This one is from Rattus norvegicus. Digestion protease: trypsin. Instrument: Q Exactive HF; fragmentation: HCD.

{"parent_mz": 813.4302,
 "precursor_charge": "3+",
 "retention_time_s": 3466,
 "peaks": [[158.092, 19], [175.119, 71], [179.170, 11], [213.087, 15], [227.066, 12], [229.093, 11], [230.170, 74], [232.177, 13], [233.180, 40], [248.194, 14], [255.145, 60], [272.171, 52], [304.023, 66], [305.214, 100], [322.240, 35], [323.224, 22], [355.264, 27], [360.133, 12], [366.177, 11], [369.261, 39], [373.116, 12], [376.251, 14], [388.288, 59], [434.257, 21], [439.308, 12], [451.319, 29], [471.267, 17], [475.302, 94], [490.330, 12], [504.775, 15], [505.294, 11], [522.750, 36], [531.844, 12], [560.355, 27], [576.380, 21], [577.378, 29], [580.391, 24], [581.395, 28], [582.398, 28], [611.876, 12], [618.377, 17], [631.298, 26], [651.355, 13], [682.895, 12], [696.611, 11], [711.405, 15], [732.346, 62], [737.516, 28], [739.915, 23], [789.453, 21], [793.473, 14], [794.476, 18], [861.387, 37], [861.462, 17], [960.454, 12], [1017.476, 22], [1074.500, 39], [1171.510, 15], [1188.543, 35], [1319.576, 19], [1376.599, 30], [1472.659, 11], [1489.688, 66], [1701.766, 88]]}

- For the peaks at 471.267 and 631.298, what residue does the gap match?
  With a residue mass of 160.031, cysteine (C) with carbamidomethylation matches the gap of 160.031.

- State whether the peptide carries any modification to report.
  Yes, it has a TMTpro tag on the N-terminus, a TMTpro tag on K1 and carbamidomethylation on C13.

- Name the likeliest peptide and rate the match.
  [TMTpro]-K[TMTpro]PDLGMNGGVETC[Carbamidomethyl]AQPR 0.99

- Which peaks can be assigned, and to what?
  y1-NH3 = 158.09, y1 = 175.12, int(PD) = 213.09, int(NGG) = 229.09, y2-NH3 = 255.15, y2 = 272.17, intact tag = 305.21, int(C[Carbamidomethyl]AQ) = 360.13, b1++ = 369.26, y4 = 471.27, b3++ = 475.30, b4++ = 531.84, b5++ = 560.36, y5 = 631.30, b7++ = 682.90, b8++ = 711.41, y6 = 732.35, b1 = 737.52, b9++ = 739.92, b10++ = 789.45, y7 = 861.39, y8 = 960.45, y9 = 1017.48, y10 = 1074.50, y11-NH3 = 1171.51, y11 = 1188.54, y12 = 1319.58, y13 = 1376.60, y14-NH3 = 1472.66, y14 = 1489.69, y16 = 1701.77

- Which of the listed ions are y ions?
  y1, y2, y4, y5, y6, y7, y8, y9, y10, y11, y12, y13, y14 and y16.

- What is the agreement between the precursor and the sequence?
  Taking 813.4307 as the calculated m/z, the error equals -0.6 ppm.